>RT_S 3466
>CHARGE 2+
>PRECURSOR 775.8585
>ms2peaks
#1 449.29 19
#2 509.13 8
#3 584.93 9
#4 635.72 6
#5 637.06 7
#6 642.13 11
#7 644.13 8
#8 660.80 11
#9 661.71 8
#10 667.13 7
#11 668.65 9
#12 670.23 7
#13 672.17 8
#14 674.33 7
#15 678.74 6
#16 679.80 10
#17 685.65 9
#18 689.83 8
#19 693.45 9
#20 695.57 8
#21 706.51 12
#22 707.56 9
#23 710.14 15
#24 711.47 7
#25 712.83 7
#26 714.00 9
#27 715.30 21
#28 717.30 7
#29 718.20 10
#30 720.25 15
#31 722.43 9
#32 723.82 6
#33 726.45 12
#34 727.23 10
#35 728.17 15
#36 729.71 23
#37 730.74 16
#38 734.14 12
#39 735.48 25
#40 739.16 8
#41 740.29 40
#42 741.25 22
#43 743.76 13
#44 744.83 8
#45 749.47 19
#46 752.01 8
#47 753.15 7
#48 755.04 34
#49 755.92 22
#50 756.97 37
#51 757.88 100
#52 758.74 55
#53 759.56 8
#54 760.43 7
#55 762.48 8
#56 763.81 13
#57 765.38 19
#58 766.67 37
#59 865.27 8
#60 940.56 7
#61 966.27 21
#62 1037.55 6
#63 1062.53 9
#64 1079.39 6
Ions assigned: 865.27: y7; 966.27: y8; 1079.39: y9; 1062.53: y9-NH3; 766.67: p-H2O^2
Suggested sequence: DQDLLTSENQTMR
Conf.: high
Monoisotopic mass: 1549.7042 Da
Precursor mass error: -1.2 ppm
Intensity explained: 9%
Bond coverage: 3 of 12
Observed mass: 1549.702 Da
Order not shown by the fragments: D1-L4, S7-R13

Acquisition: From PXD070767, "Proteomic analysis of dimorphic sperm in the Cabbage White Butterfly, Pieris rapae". The sample was obtained from Pieris rapae rapae. The protease here was trypsin. The peptide ions were fragmented by CID; the mass spectrometer was Orbitrap Fusion Lumos. Low-resolution MS/MS; allow 0.5 m/z on fragment masses.